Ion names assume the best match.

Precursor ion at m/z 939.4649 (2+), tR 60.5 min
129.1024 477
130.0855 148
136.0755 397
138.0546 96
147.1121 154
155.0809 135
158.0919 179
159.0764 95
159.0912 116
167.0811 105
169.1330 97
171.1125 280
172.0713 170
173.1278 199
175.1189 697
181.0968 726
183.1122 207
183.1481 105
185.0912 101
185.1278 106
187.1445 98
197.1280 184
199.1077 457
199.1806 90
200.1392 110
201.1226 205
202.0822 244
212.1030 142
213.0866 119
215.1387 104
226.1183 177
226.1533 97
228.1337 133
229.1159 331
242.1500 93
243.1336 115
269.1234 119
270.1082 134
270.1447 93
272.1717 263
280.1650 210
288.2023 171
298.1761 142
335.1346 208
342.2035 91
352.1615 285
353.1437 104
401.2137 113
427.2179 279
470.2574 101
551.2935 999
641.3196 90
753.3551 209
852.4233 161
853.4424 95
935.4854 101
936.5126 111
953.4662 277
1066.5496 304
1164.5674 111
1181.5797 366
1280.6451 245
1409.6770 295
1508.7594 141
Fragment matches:
- 551.29: y5
- 175.12: y1
- 1181.58: y11
- 1066.55: y10
- 1409.68: y13
- 352.16: b4-H2O
- 427.22: internal PTVE
- 953.47: y9
- 1280.65: y12
- 280.17: internal PTV-H2O
- 753.36: y7
- 158.09: y1-NH3
- 172.07: b2
- 852.42: y8
- 298.18: internal PTV
- 1508.76: y14
- 269.12: b3
- 353.14: b4-NH3
Best candidate: GNPTVEVDITVSDGTFAR
Estimated probability: 99%
Formula: C80H128N22O30
Calculated mass: 1876.9167 Da
Backbone bonds with an ion: 12 of 17
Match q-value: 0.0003
Observed mass: 1876.915 Da
Stretches of unproven order: G1-N2, S12-D13, G14-A17

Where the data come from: For digestion, trypsin was used. Method used for fragmentation: HCD.